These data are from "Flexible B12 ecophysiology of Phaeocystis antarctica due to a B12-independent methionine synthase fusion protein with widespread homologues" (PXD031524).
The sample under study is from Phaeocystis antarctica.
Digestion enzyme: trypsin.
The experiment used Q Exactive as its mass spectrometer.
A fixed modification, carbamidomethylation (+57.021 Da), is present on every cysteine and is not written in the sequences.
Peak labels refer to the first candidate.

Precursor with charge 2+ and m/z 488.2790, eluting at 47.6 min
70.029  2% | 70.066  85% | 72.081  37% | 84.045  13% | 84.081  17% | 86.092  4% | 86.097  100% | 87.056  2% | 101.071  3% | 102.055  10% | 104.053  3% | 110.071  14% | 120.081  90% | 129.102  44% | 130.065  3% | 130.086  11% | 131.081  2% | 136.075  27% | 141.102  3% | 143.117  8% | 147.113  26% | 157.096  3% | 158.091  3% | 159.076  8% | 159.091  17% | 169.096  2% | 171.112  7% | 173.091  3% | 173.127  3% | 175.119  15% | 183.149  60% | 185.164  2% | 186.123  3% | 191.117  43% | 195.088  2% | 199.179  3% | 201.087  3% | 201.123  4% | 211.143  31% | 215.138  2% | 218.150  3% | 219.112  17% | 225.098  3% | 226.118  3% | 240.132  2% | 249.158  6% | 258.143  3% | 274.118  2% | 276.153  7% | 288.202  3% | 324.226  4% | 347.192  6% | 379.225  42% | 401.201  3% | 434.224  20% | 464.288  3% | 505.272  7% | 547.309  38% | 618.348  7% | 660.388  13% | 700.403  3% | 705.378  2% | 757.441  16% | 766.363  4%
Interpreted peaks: 70.066 is immonium P, 84.045 is immonium E-H2O, 84.081 is immonium K-NH3, 86.097 is immonium L/I, 102.055 is immonium E, 120.081 is immonium F, 129.102 is y1-H2O, 130.086 is y1-NH3, 131.081 is internal SA-CO, 141.102 is internal AP-CO, 147.113 is y1, 159.076 is internal SA, 169.096 is internal AP, 173.091 is internal AE-CO, 173.127 is internal IS-CO, 183.149 is internal PI-CO, 191.117 is a2, 201.087 is internal AE, 201.123 is internal IS, 211.143 is internal PI, 219.112 is b2, 258.143 is y2-H2O, 276.153 is y2, 324.226 is internal PII, 347.192 is y3, 379.225 is y7++, 401.201 is internal ISAE, 434.224 is y4, 547.309 is y5, 660.388 is y6, 700.403 is b7, 757.441 is y7
Best match: FAPIISAEK
Confidence: high, 99%
Molecular formula: C46H74N10O13
Theoretical neutral mass: 974.5437 Da
Mass error: -0.2 ppm
Bond coverage: 7 of 8
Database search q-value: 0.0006
Protein: Tubulin alpha chain (PANT1444_LOCUS2143, A0A7S0E048)
Species: Phaeocystis antarctica